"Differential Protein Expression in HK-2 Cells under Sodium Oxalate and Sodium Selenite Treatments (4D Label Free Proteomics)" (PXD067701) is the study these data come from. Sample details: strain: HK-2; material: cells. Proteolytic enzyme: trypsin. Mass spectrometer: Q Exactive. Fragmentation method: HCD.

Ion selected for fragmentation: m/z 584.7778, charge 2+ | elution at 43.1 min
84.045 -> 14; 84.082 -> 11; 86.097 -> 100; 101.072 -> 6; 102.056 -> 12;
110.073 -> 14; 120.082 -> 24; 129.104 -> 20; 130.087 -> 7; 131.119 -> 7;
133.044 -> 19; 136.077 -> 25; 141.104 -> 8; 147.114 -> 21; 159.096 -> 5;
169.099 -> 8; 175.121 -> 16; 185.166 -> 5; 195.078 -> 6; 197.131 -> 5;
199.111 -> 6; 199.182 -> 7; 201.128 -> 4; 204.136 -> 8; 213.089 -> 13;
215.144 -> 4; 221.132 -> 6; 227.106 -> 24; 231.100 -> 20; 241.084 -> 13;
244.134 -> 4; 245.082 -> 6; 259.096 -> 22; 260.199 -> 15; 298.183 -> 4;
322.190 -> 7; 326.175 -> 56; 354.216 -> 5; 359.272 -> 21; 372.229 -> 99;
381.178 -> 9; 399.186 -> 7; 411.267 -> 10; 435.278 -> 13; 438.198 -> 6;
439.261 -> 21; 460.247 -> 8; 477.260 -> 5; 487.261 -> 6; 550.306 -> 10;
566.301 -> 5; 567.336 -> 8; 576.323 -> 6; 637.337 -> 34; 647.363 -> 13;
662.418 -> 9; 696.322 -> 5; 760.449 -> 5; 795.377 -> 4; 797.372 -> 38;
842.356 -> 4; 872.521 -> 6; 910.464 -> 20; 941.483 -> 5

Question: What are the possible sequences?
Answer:
- EELC(cam)SDLFR, 99%

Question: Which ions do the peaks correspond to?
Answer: imm(E-H2O) (84.05) | imm(L/I) (86.10) | a1 (102.06) | imm(F) (120.08) | imm(C(cam)) (133.04) | y1 (175.12) | a2 (231.10) | b2-H2O (241.08) | b2 (259.10) | y2 (322.19) | y6²⁺ (399.19) | y3 (435.28) | y4 (550.31) | y5 (637.34) | y6 (797.37) | y7 (910.46)

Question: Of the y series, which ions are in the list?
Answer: y1, y2, y3, y4, y5, y6 and y7.

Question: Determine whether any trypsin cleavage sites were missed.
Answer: Missed cleavages: none.

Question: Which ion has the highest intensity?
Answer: The ion observed at m/z 86.097 is imm(L/I). It represents the immonium ion of leucine or isoleucine.

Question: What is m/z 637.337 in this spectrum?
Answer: Peak at m/z 637.337, assigned y5: the last 5 residues (SDLFR), charge 1+.